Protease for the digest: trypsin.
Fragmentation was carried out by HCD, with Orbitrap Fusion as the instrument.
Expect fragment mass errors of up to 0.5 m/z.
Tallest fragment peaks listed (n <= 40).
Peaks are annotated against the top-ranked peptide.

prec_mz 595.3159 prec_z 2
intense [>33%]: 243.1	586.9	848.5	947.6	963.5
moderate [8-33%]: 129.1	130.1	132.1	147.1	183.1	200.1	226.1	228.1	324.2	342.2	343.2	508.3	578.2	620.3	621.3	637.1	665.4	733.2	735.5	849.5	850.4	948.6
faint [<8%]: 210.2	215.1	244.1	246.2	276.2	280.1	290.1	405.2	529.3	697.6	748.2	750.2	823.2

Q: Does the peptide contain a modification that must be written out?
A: Yes. To report: oxidation on M6.

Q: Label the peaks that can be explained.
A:
* 147.1 = y1 +K
* 246.2 = y2 +V
* 735.5 = y7
* 848.5 = y8 +L
* 947.6 = y9 +V
* 243.1 = b2 +EL
* 342.2 = b3 +V
* 129.1 = y1-H2O
* 228.1 = y2-H2O
* 324.2 = b3-H2O
* 215.1 = a2
* 849.5 = y8 isotope
* 948.6 = y9 isotope

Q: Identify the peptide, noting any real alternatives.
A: {"ELVLNM(+15.99)GNGVK": "almost certain"}

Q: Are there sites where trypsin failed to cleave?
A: No.

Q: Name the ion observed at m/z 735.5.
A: At m/z 735.5: y7, corresponding to the last 7 residues (NMGNGVK), charge 1+.

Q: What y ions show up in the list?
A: y1, y2, y7, y8 and y9.

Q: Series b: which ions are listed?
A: b2 and b3.